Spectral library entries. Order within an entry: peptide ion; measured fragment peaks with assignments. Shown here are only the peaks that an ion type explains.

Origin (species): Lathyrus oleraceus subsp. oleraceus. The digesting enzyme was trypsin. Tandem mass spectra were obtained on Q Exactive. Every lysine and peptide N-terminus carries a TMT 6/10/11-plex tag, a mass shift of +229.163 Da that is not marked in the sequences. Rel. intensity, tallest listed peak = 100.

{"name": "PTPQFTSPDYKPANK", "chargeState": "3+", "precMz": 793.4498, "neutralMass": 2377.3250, "ms2": [[120.081,3,"imm. F"],[230.170,100,"whole tag"],[373.187,3,"internal PQF"],[376.275,11,"y1"],[400.274,16,"a2"],[410.263,2,"b2-H2O"],[428.271,27,"b2"],[473.293,2,"y2-NH3"],[474.235,2,"internal TPQF"],[490.319,7,"y2"],[561.356,5,"y3"],[625.388,3,"a4"],[640.400,3,"y4-H2O"],[653.383,11,"b4"],[658.409,60,"y4"],[772.454,4,"a5"],[800.448,5,"b5"],[901.500,6,"b6"],[1015.669,7,"y5"],[1178.725,32,"y6"],[1200.603,6,"b9"],[1390.812,9,"y8"],[2378.321,15,"prec"]]}
Posterior probability: 0.99